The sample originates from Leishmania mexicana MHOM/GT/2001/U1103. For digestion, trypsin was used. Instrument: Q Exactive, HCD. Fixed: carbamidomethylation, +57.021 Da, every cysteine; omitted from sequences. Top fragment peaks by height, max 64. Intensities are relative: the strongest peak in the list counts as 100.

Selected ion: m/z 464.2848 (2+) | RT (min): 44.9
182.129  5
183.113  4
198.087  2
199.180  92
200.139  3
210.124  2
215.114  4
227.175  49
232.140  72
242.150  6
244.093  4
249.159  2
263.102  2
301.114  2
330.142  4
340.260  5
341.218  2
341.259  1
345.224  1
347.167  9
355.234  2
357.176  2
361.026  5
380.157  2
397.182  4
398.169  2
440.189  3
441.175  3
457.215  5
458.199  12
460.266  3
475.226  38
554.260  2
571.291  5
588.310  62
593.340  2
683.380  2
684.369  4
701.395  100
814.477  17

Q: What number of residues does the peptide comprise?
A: Residue count: 8.

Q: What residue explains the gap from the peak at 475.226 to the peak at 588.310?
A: The two peaks differ by 113.084; this matches leucine or isoleucine (L/I), residue mass 113.084.

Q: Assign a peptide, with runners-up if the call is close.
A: LLLIQDGR (very high)

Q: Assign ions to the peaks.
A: a2+ = 199.180 | y2-NH3+ = 215.114 | b2+ = 227.175 | y2+ = 232.140 | internal IQ = 242.150 | internal QD = 244.093 | internal QDG = 301.114 | y3-NH3+ = 330.142 | b3+ = 340.260 | y3+ = 347.167 | internal LIQ = 355.234 | internal IQD = 357.176 | y4-H2O+ = 457.215 | y4-NH3+ = 458.199 | y4+ = 475.226 | y5+ = 588.310 | y6-H2O+ = 683.380 | y6-NH3+ = 684.369 | y6+ = 701.395 | y7+ = 814.477